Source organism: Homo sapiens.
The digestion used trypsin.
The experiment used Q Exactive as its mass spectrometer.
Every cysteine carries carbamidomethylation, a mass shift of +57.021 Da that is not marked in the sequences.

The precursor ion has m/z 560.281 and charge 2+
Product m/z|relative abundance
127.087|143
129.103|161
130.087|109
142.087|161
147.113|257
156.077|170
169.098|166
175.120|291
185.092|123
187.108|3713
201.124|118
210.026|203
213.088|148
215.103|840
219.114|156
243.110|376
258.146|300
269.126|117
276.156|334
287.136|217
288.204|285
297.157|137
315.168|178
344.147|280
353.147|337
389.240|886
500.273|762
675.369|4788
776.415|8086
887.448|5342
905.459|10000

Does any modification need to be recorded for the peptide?
No reportable modification.

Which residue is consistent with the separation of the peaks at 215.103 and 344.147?
Peak-to-peak difference 129.044; matches glutamate (E), residue mass 129.043.

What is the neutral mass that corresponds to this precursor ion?
1118.547 Da = 2 × (m/z − 1.00728).

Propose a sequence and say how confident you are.
DVETGTQLEK (99%)

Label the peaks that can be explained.
y_1-18 129.103; y_1-17 130.087; y_1 147.113; a_2 187.108; b_2 215.103; y_2-18 258.146; internal GTQ-18 269.126; y_2 276.156; internal GTQ 287.136; b_3 344.147; y_3 389.240; y_4-17 500.273; y_6 675.369; y_7 776.415; y_8-18 887.448; y_8 905.459

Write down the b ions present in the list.
b2 and b3.

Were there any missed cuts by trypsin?
Missed sites: 0.